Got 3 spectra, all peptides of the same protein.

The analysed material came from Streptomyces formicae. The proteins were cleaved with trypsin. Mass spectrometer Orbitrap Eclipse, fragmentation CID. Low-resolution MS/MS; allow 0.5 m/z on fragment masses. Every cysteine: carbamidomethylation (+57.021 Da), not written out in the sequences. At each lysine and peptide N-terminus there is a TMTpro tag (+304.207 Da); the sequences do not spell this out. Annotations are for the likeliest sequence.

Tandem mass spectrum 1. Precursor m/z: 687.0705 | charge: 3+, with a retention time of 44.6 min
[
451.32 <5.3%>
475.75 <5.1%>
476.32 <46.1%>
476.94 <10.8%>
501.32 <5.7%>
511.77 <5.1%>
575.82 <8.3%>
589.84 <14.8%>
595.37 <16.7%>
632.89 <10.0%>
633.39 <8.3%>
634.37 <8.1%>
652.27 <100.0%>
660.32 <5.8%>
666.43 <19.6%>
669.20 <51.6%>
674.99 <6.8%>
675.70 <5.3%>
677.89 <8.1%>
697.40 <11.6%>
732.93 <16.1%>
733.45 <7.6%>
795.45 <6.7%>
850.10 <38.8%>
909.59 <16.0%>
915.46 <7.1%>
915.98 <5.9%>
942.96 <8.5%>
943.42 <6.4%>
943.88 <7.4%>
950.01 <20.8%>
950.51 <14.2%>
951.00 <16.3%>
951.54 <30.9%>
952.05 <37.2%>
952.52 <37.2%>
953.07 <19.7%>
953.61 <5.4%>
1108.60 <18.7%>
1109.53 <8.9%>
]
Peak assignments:
- y1 +K, 451.32
- y3 +GS, 595.37
- y4 +A, 666.43
- y5 +E, 795.45
- y6 +N, 909.59
- y8 +AQ, 1108.60
- b3 +KVD, 951.54
- b3++, 476.32
- b4++ +A, 511.77
- b5++ +Q, 575.82
- b6++ +N, 632.89
- b7++ +E, 697.40
- b8++ +A, 732.93
- y8 M+1, 1109.53
Candidate: KVDAQNEAGSK (near certain)

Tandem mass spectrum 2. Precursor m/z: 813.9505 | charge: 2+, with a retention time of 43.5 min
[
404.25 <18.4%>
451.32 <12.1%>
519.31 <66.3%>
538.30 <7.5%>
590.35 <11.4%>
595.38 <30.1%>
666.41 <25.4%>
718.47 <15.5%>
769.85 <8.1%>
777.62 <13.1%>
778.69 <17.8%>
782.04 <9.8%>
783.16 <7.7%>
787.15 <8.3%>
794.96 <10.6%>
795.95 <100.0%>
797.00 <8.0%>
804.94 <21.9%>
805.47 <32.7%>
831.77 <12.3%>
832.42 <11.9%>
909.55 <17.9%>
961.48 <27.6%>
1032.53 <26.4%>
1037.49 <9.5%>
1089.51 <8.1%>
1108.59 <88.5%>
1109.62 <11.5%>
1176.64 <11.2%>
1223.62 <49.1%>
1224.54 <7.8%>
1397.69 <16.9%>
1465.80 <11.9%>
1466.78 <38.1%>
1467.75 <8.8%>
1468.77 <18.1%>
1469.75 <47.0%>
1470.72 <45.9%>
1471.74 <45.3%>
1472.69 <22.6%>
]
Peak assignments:
- y1 +K, 451.32
- y2 +S, 538.30
- y3 +G, 595.38
- y4 +A, 666.41
- y6 +NE, 909.55
- y7 +Q, 1037.49
- y8 +A, 1108.59
- y9 +D, 1223.62
- b1 +V, 404.25
- b2 +D, 519.31
- b3 +A, 590.35
- b4 +Q, 718.47
- b5 +N, 832.42
- b6 +E, 961.48
- b7 +A, 1032.53
- b8 +G, 1089.51
- b9 +S, 1176.64
- p-H2O++, 804.94
- y8 M+1, 1109.62
- y9 M+1, 1224.54
Candidate: VDAQNEAGSK (near certain)

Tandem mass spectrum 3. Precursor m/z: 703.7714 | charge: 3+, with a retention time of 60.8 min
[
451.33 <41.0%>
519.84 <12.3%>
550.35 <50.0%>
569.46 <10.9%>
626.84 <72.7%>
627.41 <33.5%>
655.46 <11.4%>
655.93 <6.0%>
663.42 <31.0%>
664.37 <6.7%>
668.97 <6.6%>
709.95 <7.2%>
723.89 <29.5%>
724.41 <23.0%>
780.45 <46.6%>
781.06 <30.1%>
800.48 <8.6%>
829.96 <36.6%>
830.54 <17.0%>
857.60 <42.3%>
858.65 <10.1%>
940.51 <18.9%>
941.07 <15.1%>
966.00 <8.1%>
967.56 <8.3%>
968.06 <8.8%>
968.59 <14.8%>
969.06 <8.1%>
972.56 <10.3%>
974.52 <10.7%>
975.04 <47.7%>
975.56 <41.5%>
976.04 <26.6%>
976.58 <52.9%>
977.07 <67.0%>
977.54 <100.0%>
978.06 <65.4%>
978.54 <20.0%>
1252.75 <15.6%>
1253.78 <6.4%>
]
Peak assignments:
- y1 +K, 451.33
- y2 +V, 550.35
- y3 +L, 663.42
- y4 +H, 800.48
- y5 +G, 857.60
- y6 +D, 972.56
- b4++, 519.84
- b5++ +V, 569.46
- b6 +D, 1252.75
- b6++, 626.84
- b7++ +G, 655.46
- b8++ +H, 723.89
- b9++ +L, 780.45
- b10++ +V, 829.96
- y3 M+1, 664.37
- y5 M+1, 858.65
- b6 M+1, 1253.78
Candidate: KGPFVDGHLVK (near certain)

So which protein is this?
Small ribosomal subunit protein uS19 (rpsS, A0A291QE89).

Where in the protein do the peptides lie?
KGPFVDGHLVK (7-17), KVDAQNEAGSK (18-28), VDAQNEAGSK (19-28).

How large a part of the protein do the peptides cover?
24% of the protein: 22 of 93 residues.